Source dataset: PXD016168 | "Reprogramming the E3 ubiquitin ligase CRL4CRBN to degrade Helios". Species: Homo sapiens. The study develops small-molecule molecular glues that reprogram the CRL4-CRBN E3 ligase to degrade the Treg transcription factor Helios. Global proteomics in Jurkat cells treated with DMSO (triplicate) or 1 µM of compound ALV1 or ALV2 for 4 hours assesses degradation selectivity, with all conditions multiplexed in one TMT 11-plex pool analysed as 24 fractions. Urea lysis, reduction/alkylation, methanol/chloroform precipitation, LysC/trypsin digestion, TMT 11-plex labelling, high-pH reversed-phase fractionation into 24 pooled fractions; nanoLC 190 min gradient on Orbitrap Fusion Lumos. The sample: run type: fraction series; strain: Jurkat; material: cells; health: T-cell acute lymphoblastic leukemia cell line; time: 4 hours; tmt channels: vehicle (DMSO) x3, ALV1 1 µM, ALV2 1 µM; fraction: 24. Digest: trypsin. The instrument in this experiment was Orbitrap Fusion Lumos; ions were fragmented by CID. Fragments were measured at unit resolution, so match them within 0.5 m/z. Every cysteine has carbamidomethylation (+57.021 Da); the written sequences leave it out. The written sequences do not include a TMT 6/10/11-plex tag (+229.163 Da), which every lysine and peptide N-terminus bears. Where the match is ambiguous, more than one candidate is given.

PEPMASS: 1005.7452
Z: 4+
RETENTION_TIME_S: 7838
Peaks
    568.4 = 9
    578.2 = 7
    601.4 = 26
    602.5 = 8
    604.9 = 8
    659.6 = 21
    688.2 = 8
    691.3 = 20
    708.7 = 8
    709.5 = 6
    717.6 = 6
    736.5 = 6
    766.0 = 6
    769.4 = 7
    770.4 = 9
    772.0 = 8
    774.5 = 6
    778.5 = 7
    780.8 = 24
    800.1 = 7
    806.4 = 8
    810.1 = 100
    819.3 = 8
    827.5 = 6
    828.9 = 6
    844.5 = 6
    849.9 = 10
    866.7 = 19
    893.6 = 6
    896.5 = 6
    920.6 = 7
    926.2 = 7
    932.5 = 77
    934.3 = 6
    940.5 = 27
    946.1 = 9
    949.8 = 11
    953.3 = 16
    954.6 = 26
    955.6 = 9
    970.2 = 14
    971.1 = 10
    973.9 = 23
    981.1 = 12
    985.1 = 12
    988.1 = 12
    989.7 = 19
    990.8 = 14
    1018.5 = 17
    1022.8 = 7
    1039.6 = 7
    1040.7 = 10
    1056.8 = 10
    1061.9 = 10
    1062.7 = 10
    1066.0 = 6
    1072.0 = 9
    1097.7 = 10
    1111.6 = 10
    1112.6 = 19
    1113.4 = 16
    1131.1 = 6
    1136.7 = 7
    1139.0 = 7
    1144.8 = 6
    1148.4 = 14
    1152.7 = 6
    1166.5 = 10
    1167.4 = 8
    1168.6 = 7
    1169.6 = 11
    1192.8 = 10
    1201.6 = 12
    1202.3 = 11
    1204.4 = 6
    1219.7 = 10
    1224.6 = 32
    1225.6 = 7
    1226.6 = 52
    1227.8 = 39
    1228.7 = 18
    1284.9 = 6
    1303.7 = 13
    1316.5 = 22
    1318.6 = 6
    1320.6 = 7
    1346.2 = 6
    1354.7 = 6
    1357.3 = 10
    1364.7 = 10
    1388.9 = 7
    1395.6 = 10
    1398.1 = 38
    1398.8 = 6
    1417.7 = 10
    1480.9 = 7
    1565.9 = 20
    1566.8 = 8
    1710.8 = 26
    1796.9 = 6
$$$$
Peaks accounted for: 601.4 y3+ +PQK, 688.2 y8++, 810.1 y10++ +PF, 1112.6 y15++, 1148.4 y16++ +A, 1284.9 y18++ +LC, 1398.1 y20++ +PE, 932.5 y20+++, 989.7 y22+++ +GD, 568.4 b3+ +PQL, 769.4 b6+ +SGG, 1111.6 b12+, 1226.6 b13+ +D, 1565.9 b16+ +PEL, 1796.9 b18+ +CA, 949.8 b19++ +T, 1201.6 b23++, 1710.8 b30++, 774.5 b16-H2O++, 1192.8 b23-H2O++, 602.5 y3+ iso1, 1227.8 b13+ iso1, 1566.8 b16+ iso1
Call: PQLSGGGGGGGGDPELCATDEM(+15.99)IPFKDEGDPQK
Chance of being right: 99%
Mods: oxidation on M22
Share of listed intensity explained: 40%
Backbone bonds with an ion: 13 of 32
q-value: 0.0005
Protein: Lymphoid enhancer-binding factor 1 (LEF1, Q9UJU2)
Taxon: Homo sapiens